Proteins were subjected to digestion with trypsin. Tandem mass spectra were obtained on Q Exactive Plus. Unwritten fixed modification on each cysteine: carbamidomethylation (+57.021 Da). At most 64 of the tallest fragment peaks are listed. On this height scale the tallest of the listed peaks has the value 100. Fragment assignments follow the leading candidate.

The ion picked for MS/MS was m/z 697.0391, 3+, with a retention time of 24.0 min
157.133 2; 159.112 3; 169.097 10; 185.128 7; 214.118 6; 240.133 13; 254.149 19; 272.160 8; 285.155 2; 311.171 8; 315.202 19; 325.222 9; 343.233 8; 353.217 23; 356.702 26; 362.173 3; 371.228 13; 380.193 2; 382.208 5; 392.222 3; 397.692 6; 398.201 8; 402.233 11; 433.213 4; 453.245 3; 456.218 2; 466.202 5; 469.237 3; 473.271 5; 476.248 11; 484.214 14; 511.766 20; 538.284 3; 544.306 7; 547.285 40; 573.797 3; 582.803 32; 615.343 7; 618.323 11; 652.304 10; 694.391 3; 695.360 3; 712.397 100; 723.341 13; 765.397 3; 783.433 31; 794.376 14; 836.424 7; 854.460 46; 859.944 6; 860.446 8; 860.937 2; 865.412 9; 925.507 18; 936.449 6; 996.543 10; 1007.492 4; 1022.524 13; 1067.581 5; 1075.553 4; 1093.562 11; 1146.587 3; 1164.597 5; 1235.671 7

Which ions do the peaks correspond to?
712.397 y(8) | 783.433 y(9) | 356.702 y(8)^2 | 353.217 b(4)-18 | 254.149 b(3)-18 | 315.202 y(3) | 925.507 y(11) | 240.133 APA internal | 371.228 b(4) | 1022.524 b(13) | 402.233 y(4) | 1093.562 b(14) | 169.097 AP internal | 996.543 y(12) | 311.171 APAA internal | 343.233 a(4) | 398.201 PAAAS internal | 860.446 y(22)^2 13C | 272.160 b(3) | 185.128 b(2) | 544.306 y(6) | 615.343 y(7) | 1235.671 y(15) | 836.424 b(11)-18 | 859.944 y(22)^2 | 214.118 AAA internal | 1067.581 y(13) | 382.208 PAAAA internal | 1164.597 b(15) | 473.271 y(5) | 1075.553 b(14)-18 | 694.391 y(8)-18 | 453.245 PAAAAA internal | 392.222 y(9)^2 | 1146.587 b(15)-18 | 157.133 a(2) | 285.155 AAAA internal

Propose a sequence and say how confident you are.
{"LASVPSGGGGAPAAAAAAPAAASPAK": "99%"}

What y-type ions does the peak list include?
y3, y4, y5, y6, y7, y8, y9, y11, y12, y13, y15 and y22.

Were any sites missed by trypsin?
It has none.

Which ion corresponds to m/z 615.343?
The m/z 615.343 peak is y(7), meaning the last 7 residues (AAASPAK), charge 1+.